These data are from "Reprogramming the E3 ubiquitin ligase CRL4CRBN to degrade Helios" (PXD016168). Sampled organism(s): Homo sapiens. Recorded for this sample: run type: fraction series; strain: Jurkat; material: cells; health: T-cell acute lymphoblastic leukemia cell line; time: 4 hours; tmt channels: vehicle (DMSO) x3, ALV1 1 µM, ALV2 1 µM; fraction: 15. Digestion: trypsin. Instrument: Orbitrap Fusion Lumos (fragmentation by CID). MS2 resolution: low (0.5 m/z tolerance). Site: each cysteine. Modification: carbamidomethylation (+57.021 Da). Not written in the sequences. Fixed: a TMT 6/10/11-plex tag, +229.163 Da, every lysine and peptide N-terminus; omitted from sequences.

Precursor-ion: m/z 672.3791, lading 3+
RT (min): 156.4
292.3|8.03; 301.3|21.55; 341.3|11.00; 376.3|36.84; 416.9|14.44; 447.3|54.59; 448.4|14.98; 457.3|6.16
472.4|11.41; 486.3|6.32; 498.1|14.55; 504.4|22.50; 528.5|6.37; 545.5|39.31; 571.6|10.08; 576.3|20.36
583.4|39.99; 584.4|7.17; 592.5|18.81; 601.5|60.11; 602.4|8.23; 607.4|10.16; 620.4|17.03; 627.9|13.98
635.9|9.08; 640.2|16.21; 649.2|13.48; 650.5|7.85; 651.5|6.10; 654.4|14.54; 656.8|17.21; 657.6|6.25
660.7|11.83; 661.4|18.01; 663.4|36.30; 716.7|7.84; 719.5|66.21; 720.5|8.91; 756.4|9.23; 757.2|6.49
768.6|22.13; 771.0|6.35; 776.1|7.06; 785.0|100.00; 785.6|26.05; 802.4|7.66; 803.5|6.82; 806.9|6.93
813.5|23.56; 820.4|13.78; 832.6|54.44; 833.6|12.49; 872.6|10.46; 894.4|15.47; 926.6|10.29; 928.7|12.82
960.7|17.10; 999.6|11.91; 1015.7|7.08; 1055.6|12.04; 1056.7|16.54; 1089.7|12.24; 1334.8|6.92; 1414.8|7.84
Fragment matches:
mz,ion
376.3,y1 +K
447.3,y2 +A
504.4,y3 +G
601.5,y4 +P
301.3,y4²⁺
813.5,y6 +DN(-17.03)
926.6,y7 +L
1055.6,y8 +E
528.5,y8²⁺
649.2,y10²⁺ +LQ
457.3,b2 +NI
620.4,b3 +Y
719.5,b4 +V
832.6,b5 +L
416.9,b5²⁺
960.7,b6 +Q
1089.7,b7 +E
545.5,b7²⁺
1414.8,b10 +LDN(-17.03)
756.4,b11²⁺ +P
785.0,b12²⁺ +G
820.4,b13²⁺ +A
486.3,y3-H2O
583.4,y4-H2O
771.0,y12-H2O²⁺
650.5,b9-H2O²⁺
776.1,b12-H2O²⁺
592.5,y9²⁺ or a3
448.4,y2 M+1
584.4,y4-H2O M+1
720.5,b4 M+1
833.6,b5 M+1
Ranking:
* NIYVLQELDN(-17.03)PGAK [moderate]
Measured neutral mass: 2014.115 Da